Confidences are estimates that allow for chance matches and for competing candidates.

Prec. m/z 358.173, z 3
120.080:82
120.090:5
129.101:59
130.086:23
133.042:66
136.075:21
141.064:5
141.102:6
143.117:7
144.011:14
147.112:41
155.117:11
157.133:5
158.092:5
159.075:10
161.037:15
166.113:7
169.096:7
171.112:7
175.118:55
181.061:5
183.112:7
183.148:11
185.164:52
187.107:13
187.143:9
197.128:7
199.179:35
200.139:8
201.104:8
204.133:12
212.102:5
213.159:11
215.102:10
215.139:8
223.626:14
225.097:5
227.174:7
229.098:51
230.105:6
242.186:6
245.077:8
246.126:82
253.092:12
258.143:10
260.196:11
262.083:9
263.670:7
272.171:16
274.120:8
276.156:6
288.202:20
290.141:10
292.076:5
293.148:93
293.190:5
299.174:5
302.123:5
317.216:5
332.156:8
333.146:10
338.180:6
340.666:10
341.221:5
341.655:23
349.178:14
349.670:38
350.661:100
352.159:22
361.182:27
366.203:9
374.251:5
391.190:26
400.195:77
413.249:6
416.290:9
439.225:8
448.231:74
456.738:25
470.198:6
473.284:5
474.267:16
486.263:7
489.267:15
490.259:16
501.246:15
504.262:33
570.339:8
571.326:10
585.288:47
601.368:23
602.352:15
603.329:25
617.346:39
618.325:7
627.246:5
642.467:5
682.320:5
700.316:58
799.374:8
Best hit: C(+57.02)LVDHC(+57.02)IR (confident)
PTMs: carbamidomethylation on C1 and carbamidomethylation on C6
Molecular formula: C43H73N15O13S2
Matched intensity: 46%
Species: Caenorhabditis elegans
Assignments:
* 133.042 = a1
* 158.092 = y1-NH3
* 175.118 = y1
* 185.164 = int. LV-CO
* 187.107 = int. VD-CO
* 213.159 = int. LV
* 215.102 = int. VD
* 225.097 = int. DH-CO
* 246.126 = a2
* 253.092 = int. DH
* 274.120 = b2
* 288.202 = y2
* 293.148 = y4++
* 341.655 = y5-H2O++
* 350.661 = y5++
* 352.159 = int. VDH
* 391.190 = y6-H2O++
* 400.195 = y6++
* 448.231 = y3
* 456.738 = y7++
* 585.288 = y4
* 700.316 = y5

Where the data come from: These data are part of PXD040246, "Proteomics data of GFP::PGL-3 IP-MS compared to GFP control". The sample analysed here came from Caenorhabditis elegans. Sample conditions: material: embryos; treatment: heat stress (26 °C); extract: GFP-Trap immunoprecipitation. Protein digestion was performed with trypsin. Tandem mass spectra were obtained on Orbitrap Exploris 480 by means of HCD fragmentation.